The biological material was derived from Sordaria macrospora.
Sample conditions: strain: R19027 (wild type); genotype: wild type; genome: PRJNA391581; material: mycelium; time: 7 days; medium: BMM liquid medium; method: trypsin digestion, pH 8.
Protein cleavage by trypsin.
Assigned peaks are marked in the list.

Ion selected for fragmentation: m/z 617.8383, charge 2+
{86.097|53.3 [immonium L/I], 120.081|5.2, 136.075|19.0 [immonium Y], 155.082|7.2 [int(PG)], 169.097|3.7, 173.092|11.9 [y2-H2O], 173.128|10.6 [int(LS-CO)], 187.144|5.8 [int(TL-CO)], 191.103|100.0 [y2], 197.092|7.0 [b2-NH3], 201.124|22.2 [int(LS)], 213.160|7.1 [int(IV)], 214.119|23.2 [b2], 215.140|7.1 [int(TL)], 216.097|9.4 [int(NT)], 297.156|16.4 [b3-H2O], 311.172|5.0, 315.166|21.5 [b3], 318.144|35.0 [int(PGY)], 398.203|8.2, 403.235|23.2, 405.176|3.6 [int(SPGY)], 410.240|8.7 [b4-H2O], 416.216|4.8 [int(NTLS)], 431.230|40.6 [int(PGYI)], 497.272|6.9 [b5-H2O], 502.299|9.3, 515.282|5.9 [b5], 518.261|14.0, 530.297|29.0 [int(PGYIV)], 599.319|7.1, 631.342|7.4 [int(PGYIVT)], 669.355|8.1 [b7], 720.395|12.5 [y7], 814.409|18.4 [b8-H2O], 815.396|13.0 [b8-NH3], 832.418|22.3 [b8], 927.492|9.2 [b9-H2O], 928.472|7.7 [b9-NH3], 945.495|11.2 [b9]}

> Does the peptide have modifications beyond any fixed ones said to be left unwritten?
Negative.

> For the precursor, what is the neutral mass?
1233.662 Da, where the mass equals 2 times (m/z − 1.00728).

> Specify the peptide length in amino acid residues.
It contains 12 residues.

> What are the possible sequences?
VNTLSPGYIVTA (confidence 99%)

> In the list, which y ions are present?
y2 and y7.